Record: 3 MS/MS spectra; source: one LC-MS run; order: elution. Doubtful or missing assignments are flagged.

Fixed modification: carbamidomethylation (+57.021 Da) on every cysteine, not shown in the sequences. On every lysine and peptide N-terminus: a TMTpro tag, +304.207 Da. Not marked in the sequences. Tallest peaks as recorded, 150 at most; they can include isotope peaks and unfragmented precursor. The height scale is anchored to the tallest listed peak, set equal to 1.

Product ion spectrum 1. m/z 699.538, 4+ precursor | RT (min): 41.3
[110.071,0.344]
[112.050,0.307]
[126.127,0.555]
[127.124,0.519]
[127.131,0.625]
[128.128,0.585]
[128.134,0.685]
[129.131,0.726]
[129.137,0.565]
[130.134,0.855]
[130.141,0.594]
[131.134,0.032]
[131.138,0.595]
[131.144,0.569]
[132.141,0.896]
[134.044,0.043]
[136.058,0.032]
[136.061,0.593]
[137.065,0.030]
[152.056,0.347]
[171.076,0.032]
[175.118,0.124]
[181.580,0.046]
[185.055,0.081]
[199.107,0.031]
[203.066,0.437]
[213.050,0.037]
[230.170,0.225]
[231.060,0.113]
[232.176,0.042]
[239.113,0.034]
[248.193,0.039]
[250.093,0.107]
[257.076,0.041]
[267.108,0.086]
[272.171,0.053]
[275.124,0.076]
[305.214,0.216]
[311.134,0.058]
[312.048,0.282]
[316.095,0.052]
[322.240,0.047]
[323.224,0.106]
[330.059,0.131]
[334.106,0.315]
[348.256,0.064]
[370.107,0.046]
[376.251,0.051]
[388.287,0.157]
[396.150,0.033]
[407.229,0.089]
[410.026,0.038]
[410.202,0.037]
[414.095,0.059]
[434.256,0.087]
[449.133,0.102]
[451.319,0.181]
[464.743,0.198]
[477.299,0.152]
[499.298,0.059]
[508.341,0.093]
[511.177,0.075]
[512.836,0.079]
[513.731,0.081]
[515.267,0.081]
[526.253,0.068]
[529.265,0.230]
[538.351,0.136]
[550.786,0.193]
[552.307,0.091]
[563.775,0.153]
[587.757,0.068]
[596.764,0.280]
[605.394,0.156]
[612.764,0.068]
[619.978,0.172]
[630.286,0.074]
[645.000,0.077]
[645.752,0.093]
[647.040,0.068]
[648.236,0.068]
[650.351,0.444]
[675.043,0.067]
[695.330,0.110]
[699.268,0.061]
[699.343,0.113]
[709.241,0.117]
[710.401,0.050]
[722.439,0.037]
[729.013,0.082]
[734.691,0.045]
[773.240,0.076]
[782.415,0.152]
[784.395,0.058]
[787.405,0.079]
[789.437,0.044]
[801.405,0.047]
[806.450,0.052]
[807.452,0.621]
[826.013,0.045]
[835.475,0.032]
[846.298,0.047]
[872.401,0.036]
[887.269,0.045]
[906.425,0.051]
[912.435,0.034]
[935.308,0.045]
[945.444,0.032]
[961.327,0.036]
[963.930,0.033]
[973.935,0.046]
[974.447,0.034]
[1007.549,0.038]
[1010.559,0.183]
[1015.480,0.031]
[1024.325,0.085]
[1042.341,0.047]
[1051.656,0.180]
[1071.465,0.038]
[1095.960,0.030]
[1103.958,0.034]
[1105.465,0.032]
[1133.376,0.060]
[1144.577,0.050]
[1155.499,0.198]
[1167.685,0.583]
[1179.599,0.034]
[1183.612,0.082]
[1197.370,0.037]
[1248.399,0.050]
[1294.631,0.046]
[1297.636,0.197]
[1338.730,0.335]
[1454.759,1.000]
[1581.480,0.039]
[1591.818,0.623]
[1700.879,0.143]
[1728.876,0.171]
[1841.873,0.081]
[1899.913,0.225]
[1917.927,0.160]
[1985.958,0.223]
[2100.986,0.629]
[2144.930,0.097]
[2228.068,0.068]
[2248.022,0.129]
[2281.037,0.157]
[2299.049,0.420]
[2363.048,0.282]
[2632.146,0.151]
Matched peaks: -
Proposed peptide: none found

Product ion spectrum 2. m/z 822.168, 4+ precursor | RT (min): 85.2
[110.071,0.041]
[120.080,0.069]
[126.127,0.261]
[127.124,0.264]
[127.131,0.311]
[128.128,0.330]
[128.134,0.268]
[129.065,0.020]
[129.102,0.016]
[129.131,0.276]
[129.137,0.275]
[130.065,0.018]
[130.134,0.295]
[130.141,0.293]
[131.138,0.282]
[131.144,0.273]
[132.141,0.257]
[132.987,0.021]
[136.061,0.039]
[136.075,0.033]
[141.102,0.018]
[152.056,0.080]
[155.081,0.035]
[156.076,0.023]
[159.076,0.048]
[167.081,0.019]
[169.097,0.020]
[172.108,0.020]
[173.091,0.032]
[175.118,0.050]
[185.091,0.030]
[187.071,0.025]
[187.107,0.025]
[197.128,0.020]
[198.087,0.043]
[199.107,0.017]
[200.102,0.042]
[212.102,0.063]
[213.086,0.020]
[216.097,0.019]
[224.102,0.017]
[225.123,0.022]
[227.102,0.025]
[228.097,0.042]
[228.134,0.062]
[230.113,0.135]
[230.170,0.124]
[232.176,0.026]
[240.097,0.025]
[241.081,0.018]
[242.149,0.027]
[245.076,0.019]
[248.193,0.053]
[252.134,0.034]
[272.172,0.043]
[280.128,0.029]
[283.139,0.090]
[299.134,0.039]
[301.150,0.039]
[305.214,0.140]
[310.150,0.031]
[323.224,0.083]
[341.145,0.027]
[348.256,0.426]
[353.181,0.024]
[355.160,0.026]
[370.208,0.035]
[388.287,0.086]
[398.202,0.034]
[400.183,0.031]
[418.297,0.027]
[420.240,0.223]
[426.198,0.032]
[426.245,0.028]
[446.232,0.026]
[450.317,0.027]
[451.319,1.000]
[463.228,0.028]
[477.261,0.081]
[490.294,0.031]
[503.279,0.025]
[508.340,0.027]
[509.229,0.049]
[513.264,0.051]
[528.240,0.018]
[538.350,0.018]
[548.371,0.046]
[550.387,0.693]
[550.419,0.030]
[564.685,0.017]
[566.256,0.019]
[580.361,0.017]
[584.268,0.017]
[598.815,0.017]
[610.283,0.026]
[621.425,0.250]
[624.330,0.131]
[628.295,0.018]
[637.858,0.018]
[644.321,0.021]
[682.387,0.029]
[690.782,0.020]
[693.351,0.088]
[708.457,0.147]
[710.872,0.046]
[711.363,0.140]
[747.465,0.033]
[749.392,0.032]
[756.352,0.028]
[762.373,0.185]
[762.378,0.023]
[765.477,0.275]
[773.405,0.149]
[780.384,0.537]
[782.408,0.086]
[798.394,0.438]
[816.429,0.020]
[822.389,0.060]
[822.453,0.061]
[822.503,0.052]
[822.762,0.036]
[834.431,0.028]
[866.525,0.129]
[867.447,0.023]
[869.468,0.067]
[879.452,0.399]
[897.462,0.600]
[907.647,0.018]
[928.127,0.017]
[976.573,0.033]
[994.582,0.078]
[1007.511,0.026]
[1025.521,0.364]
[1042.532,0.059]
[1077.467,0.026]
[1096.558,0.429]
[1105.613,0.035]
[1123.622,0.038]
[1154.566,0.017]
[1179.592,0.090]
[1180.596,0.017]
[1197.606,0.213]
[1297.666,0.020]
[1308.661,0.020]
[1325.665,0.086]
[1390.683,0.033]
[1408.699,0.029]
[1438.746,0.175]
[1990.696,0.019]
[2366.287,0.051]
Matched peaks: 451.319 is y1 +K; 550.387 is y2 +V; 621.425 is y3 +A; 708.457 is y4 +S; 765.477 is y5 +G; 866.525 is y6 +T; 994.582 is y8 +GA; 1123.622 is y9 +E; 420.240 is b1 +N[Deamidated]; 477.261 is b2 +G; 624.330 is b3 +F; 711.363 is b4 +S; 798.394 is b5 +S; 897.462 is b6 +V; 1025.521 is b7 +Q; 1096.558 is b8 +A; 1197.606 is b9 +T; 1325.665 is b10 +Q; 1438.746 is b11 +L; 747.465 is y5-H2O; 976.573 is y8-H2O; 1105.613 is y9-H2O; 693.351 is b4-H2O; 780.384 is b5-H2O; 879.452 is b6-H2O; 1007.511 is b7-H2O; 1179.592 is b9-H2O; 869.468 is a6; 1297.666 is a10; 129.065 is int GA; 155.081 is int AT-H2O; 159.076 is int TG; 169.097 is int SV-H2O; 172.108 is int QA-CO; 173.091 is int AT; 187.071 is int EG; 187.107 is int SV; 198.087 is int QS-H2O; 200.102 is int QA; 212.102 is int TQ-H2O; 216.097 is int QS; 228.134 is int VQ; 230.113 is int TQ; 242.149 is int QL; 283.139 is int QAT-H2O; 301.150 is int QAT; 370.208 is int QLQ; 120.080 is immonium F; 305.214 is intact tag; 126.127 is reporter ion; 127.124 is reporter ion; 127.131 is reporter ion; 128.128 is reporter ion; 128.134 is reporter ion; 129.131 is reporter ion; 129.137 is reporter ion; 130.134 is reporter ion; 130.141 is reporter ion; 131.138 is reporter ion; 131.144 is reporter ion; 132.141 is reporter ion; 1180.596 is b9-H2O 13C
Proposed peptide: N[Deamidated]GFSSVQATQLQT[Phospho]TQSVEGATGSAVK
Confidence: 0.90
Explained intensity: 76%

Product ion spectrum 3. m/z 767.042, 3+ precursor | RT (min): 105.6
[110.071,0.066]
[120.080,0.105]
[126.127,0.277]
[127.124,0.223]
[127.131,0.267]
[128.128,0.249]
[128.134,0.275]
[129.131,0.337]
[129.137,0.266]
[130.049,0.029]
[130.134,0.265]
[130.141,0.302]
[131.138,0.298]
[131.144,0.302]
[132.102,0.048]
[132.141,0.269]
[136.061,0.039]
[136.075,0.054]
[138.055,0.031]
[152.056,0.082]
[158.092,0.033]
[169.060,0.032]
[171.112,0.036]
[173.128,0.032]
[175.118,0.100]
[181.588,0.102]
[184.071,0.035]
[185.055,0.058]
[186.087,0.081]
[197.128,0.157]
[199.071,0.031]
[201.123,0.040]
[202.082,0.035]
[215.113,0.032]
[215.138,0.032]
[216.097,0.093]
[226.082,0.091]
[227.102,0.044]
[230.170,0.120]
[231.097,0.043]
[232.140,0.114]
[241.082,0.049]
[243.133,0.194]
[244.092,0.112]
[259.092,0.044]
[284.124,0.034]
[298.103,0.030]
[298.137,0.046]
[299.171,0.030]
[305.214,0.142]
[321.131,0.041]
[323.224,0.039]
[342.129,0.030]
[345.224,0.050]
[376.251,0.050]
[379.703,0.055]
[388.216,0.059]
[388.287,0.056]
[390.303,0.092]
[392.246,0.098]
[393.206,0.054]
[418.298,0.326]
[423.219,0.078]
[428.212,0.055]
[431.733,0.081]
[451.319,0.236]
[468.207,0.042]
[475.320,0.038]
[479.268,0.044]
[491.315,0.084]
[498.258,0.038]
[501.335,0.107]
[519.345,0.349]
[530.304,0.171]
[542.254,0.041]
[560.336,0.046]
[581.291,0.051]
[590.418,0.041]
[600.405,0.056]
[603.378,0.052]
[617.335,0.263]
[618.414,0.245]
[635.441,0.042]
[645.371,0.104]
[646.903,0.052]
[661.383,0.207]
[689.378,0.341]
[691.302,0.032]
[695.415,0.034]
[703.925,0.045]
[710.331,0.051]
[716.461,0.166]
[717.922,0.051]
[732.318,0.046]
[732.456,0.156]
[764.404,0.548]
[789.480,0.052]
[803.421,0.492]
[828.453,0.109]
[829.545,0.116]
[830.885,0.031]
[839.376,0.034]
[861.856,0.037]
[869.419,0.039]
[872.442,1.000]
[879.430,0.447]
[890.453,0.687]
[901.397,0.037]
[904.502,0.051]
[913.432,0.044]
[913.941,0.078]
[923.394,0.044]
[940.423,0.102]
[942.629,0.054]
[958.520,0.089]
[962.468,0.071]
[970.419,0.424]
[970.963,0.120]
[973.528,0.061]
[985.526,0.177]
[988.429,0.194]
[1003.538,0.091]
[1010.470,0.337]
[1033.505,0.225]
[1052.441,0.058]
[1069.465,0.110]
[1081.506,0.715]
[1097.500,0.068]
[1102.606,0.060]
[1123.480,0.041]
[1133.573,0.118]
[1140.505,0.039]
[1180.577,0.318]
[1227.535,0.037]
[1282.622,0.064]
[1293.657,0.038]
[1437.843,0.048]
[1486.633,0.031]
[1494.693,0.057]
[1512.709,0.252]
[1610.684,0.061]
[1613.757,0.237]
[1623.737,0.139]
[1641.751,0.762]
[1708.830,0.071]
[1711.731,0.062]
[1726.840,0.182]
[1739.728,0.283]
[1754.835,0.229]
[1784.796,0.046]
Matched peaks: 175.118 is y1 +R; 232.140 is y2 +G; 345.224 is y3 +I; 530.304 is y5 +GQ; 617.335 is y6 +S; 764.404 is y7 +F; 879.430 is y8 +D; 1097.500 is y10 +AM[Oxidation]; 392.246 is b1 +S; 491.315 is b2 +V; 901.397 is b5 +S[Phospho]EN; 988.429 is b6 +S; 158.092 is y1-NH3; 215.113 is y2-NH3; 962.468 is y9-CH4SO; 1033.505 is y10-CH4SO; 560.336 is b3-H3PO4; 689.378 is b4-H3PO4; 803.421 is b5-H3PO4; 890.453 is b6-H3PO4; 970.419 is b6-H2O; 1003.538 is b7-H3PO4; 1102.606 is b8-H3PO4; 299.171 is int GQI; 120.080 is immonium F; 305.214 is intact tag; 126.127 is reporter ion; 127.124 is reporter ion; 127.131 is reporter ion; 128.128 is reporter ion; 128.134 is reporter ion; 129.131 is reporter ion; 129.137 is reporter ion; 130.134 is reporter ion; 130.141 is reporter ion; 131.138 is reporter ion; 131.144 is reporter ion; 132.141 is reporter ion
Proposed peptide: SVS[Phospho]ENSLVAM[Oxidation]DFSGQIGR with an M+2 precursor
Confidence: 0.90
Explained intensity: 41%

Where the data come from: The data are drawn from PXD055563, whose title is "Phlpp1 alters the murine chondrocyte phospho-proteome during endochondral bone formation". Species of origin: Mus musculus. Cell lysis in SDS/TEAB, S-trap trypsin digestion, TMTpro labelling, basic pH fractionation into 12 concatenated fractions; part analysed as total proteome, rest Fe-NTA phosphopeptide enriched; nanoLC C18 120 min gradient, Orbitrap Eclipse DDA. Enzyme used for proteolysis: trypsin.